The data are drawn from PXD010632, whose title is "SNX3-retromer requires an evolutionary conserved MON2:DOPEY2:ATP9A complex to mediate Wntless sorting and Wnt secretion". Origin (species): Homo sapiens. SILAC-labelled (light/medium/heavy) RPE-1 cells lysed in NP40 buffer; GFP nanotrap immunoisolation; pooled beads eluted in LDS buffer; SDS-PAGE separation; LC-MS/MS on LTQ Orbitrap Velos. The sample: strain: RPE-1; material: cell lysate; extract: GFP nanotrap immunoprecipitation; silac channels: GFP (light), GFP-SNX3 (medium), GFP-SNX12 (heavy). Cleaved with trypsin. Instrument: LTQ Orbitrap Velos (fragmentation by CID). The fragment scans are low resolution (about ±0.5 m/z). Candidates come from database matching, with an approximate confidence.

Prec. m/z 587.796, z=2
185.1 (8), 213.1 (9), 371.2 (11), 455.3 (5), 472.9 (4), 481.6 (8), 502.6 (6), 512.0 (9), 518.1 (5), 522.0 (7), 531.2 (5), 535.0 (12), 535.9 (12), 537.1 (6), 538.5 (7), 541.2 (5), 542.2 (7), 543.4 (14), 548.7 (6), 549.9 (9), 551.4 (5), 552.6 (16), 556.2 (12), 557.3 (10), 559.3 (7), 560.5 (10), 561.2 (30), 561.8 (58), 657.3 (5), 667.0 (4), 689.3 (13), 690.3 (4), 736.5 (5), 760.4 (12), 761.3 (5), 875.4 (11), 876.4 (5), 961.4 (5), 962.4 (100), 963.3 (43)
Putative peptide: LVSDANEQYK(+8)
Confidence: 0.99
Modified residues: a heavy SILAC label on K10; Formula: C44[13C]6H79N11[15N]2O19; Theoretical neutral mass: 1173.5757 Da; Matched intensity: 42%; Precursor neutral mass: 1173.577 Da
Assigned peaks:
- a2, 185.1
- b2, 213.1
- y9 2+, 531.2
- y5, 689.3
- y5 iso1, 690.3
- y6, 760.4
- y6 iso1, 761.3
- y7, 875.4
- y7 iso1, 876.4
- y8, 962.4
- y8 iso1, 963.3